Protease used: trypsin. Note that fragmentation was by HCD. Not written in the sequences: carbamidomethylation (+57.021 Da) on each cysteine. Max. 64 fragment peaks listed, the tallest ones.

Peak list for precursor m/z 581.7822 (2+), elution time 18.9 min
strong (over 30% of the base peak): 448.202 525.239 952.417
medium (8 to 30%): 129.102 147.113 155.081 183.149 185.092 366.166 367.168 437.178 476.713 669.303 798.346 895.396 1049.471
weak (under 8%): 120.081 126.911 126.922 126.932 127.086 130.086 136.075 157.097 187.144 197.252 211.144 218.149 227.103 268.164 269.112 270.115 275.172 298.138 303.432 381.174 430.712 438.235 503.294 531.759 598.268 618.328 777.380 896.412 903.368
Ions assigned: 127.086 = internal-PG-CO | 129.102 = y1-H2O | 130.086 = y1-NH3 | 136.075 = imm. Y | 147.113 = y1 | 155.081 = internal-PG | 183.149 = a2 | 211.144 = b2 | 218.149 = y2 | 227.103 = internal-PE | 268.164 = b3 | 275.172 = y3 | 298.138 = internal-PEA | 381.174 = internal-PGPE | 438.235 = y4 | 448.202 = y8++ | 476.713 = y9++ | 525.239 = y10++ | 598.268 = y5 | 669.303 = y6 | 798.346 = y7 | 895.396 = y8 | 952.417 = y9 | 1049.471 = y10
Candidate peptides:
1. IPGPEACYGAK, probability 0.99
Calculated mass: 1161.5488 Da
Precursor error: +0.9 ppm
Intensity explained: 81%
Cleavages seen: 10 of 10
Residues the ladder does not order: none